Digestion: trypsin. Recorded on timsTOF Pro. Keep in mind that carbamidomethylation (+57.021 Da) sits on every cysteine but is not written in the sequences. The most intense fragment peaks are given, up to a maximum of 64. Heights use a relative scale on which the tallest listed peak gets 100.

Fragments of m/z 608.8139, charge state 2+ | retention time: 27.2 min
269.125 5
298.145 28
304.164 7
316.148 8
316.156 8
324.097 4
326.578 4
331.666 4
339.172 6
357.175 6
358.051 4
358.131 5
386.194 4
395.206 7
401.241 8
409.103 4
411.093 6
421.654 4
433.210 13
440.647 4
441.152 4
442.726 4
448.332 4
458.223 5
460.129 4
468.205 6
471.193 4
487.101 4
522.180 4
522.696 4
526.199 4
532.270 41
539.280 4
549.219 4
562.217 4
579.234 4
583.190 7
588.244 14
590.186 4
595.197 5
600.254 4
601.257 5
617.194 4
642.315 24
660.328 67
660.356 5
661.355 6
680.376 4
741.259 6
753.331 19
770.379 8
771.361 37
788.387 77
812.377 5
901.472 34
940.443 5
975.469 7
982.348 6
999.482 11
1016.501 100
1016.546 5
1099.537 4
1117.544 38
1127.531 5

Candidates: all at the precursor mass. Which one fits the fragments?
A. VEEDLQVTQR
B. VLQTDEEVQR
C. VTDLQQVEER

Option C. Count of matched b and y ions: 1 for A, 2 for B and 8 for C.

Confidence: confident
Peaks accounted for:
- y2 +ER, 304.164
- y4 +VE, 532.270
- y5 +Q, 660.328
- y6 +Q, 788.387
- y7 +L, 901.472
- y8 +D, 1016.501
- y9 +T, 1117.544
- b3 +VTD, 316.148
- y5-H2O, 642.315
- y6-H2O, 770.379
- y6-NH3, 771.361
- y7-NH3++, 442.726
- y9-H2O, 1099.537
- b5-H2O, 539.280
- int. DLQ, 357.175
- int. TDLQ, 458.223